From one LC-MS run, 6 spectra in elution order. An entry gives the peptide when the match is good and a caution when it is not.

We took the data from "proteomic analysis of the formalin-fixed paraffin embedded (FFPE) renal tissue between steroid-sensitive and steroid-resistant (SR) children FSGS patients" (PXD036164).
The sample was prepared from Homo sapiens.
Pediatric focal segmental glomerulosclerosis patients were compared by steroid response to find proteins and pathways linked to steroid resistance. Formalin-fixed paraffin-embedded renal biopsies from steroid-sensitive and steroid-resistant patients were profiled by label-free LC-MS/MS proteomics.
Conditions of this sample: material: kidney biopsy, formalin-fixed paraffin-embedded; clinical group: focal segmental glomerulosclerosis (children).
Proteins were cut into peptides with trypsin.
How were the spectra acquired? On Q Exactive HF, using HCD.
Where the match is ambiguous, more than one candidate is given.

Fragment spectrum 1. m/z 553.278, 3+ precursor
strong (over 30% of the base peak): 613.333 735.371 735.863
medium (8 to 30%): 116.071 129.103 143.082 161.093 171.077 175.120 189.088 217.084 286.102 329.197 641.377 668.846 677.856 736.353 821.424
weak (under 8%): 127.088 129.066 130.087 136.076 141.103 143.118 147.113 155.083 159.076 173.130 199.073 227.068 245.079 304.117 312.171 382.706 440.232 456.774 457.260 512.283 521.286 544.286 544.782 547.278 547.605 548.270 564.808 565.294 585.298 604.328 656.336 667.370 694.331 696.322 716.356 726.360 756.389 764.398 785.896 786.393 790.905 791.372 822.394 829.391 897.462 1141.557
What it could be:
- STDEPSEK(+28.03)DALQPGR, 0.85
Chemical formula: C68H112N20O28
Theoretical neutral mass: 1656.7955 Da
Peaks accounted for:
internal PG-CO 127.088
internal PG 155.083
a_2+ 161.093
b_2-H2O+ 171.077
y_1+ 175.120
b_2+ 189.088
internal TD-H2O 199.073
internal TD 217.084
internal DE-H2O 227.068
internal DE 245.079
b_3-H2O+ 286.102
b_3+ 304.117
y_3-NH3+ 312.171
y_3+ 329.197
y_4-NH3+ 440.232
y_8++ 456.774
y_4+ 457.260
y_9-H2O++ 512.283
y_9++ 521.286
p-H2O+++ 547.278
p-NH3+++ 547.605
y_10++ 564.808
y_11-H2O++ 604.328
y_11++ 613.333
y_6+ 641.377
y_12-H2O++ 668.846
y_12++ 677.856
y_13-H2O++ 726.360
y_13++ 735.371
y_14++ 785.896
y_14++ isotope 786.393

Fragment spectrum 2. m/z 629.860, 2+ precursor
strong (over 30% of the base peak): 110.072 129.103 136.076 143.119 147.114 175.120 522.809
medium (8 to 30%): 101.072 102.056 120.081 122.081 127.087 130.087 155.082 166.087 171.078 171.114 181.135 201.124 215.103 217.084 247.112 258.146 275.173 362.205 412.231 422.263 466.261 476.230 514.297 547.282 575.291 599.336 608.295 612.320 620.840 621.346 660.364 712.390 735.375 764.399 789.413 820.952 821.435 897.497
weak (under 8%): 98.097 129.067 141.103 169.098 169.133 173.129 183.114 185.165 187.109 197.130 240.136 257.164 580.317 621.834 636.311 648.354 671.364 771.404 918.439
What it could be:
- VDLK(+14.02)ELGQSQK, 0.90
Chemical formula: C54H95N15O19
Theoretical neutral mass: 1257.6929 Da
Peaks accounted for:
imm(Q) 101.072
imm(E) 102.056
y_1-H2O+ 129.103
y_1-NH3+ 130.087
y_1+ 147.114
a_2+ 187.109
b_2+ 215.103
y_2-NH3+ 258.146
y_2+ 275.173
y_3+ 362.205
y_8++ 466.261
y_9-NH3++ 514.297
y_9++ 522.809
y_5+ 547.282
y_10++ 580.317
b_5+ 599.336
p-H2O++ 620.840
p-NH3++ 621.346
y_6+ 660.364
y_7-H2O+ 771.404
y_7+ 789.413
b_8+ 897.497

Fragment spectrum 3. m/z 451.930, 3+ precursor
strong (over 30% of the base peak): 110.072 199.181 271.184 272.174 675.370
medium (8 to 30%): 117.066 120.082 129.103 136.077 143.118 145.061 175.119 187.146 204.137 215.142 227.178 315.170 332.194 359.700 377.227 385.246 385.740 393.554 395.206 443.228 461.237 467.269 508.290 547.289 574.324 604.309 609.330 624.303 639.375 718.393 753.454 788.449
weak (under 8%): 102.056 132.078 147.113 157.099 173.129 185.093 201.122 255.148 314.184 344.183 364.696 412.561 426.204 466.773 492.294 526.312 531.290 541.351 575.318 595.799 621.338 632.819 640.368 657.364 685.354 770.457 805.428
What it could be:
- VK(+14.02)HFLNITDPR, 0.35
Peaks accounted for:
imm(H) 110.072
imm(F) 120.082
y_1+ 175.119
y_2-NH3+ 255.148
y_2+ 272.174
b_6++ 377.227
b_4+ 526.312
b_6+ 753.454

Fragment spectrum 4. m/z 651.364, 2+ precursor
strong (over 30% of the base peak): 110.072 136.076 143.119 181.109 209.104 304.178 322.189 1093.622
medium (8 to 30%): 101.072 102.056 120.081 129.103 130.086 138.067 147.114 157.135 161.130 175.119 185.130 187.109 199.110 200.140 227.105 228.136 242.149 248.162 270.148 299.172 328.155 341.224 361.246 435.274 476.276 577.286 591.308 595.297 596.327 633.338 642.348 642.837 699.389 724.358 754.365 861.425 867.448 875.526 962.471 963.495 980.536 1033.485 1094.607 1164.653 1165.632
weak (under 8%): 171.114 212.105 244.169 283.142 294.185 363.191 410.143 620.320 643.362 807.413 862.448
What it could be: not identified

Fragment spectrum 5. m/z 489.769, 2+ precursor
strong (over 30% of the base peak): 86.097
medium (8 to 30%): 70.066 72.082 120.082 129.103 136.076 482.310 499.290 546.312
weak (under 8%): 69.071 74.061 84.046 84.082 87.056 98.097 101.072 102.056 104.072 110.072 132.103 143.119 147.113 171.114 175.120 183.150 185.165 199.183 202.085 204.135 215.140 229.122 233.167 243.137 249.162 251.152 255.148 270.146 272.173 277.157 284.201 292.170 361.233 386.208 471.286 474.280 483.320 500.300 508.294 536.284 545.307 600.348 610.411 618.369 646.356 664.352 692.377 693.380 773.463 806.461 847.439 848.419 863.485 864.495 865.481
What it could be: no reliable match

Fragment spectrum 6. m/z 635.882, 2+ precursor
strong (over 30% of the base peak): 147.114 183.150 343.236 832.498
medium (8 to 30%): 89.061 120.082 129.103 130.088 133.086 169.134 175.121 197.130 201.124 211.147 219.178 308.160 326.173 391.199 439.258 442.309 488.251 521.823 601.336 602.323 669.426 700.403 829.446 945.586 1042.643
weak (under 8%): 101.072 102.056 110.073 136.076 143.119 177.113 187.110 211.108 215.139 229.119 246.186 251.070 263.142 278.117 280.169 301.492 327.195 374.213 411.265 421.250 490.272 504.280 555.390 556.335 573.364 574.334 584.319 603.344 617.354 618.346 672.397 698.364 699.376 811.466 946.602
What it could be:
- (+27.99)-LSPIYNLVPVK, 0.90
Chemical formula: C61H99N13O16
Theoretical neutral mass: 1269.7333 Da
Peaks accounted for:
y_1-H2O+ 129.103
y_1-NH3+ 130.088
imm(Y) 136.076
y_1+ 147.114
internal VP-CO 169.134
internal PI-CO 183.150
internal VP 197.130
a_2+ 201.124
b_2-H2O+ 211.108
internal PI 211.147
b_2+ 229.119
y_2+ 246.186
internal YN 278.117
b_3-H2O+ 308.160
b_3+ 326.173
y_3+ 343.236
internal IYN 391.199
a_4+ 411.265
b_4-H2O+ 421.250
b_4+ 439.258
y_4+ 442.309
internal PIYN 488.251
internal YNLV 490.272
y_9++ 521.823
y_5+ 555.390
y_10-H2O++ 556.335
internal PIYNL 601.336
b_5+ 602.323
y_6+ 669.426
internal PIYNLV 700.403
b_7+ 829.446
y_7+ 832.498
y_8+ 945.586
y_9+ 1042.643